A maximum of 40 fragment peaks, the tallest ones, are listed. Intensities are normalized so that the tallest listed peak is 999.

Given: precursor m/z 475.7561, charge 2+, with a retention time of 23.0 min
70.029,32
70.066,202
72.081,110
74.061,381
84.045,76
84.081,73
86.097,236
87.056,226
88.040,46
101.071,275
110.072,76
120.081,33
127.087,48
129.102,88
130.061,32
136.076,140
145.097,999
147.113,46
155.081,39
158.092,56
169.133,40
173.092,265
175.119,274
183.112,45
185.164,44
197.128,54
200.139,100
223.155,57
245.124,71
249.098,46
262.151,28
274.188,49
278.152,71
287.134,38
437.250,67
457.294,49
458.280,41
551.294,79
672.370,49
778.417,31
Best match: TANLNYVR (99%)
Formula: C41H67N13O13
Precursor mass error: -0.5 ppm
Bond coverage: 6 of 7
Protein: UDP-N-acetyl-D-mannosamine dehydrogenase (wecC, A0A0B6ASU1)
Position in protein: 91-98
Organism: Priestia megaterium
Annotation: 175.119 y1 | 274.188 y2 | 437.250 y3 | 551.294 y4 | 778.417 y6 | 173.092 b2 | 287.134 b3 | 158.092 y1-NH3 | 155.081 b2-H2O | 74.061 a1 | 145.097 a2 | 72.081 imm(V) | 86.097 imm(L/I) | 87.056 imm(N) | 136.076 imm(Y)

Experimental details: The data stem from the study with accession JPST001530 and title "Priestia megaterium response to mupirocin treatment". Sample source (organism): Priestia megaterium NBRC 15308 = ATCC 14581. The sample: strain: NBRC 15308 (ATCC 14581). The enzyme used for digestion was trypsin. Instrument of acquisition: Q Exactive.